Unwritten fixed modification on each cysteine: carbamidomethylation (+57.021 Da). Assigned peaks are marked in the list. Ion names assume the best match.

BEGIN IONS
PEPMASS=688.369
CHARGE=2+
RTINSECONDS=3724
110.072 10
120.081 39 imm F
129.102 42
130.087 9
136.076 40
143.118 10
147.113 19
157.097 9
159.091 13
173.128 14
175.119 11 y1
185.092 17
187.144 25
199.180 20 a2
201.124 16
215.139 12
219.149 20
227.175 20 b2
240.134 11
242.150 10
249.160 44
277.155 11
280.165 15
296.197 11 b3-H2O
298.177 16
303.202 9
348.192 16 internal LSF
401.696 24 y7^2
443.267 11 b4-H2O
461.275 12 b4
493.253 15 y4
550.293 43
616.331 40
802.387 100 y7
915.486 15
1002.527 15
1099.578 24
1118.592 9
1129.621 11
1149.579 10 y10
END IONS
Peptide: LLSFIPPDGNFR, 90%
Molecular formula: C65H98N16O17
Intensity explained: 35%
Backbone bonds with an ion: 5 of 11
Source protein: MHD domain-containing protein (PSYICH_LOCUS11202, A0A9P0CZA3)
Measured neutral mass: 1374.723 Da

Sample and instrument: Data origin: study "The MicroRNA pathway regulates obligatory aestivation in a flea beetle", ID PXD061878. The sample analysed here came from Psylliodes chrysocephalus. The sample: material: whole body, adult females (pool of 4). The peptides result from digestion with trypsin. Acquired on Q Exactive with HCD.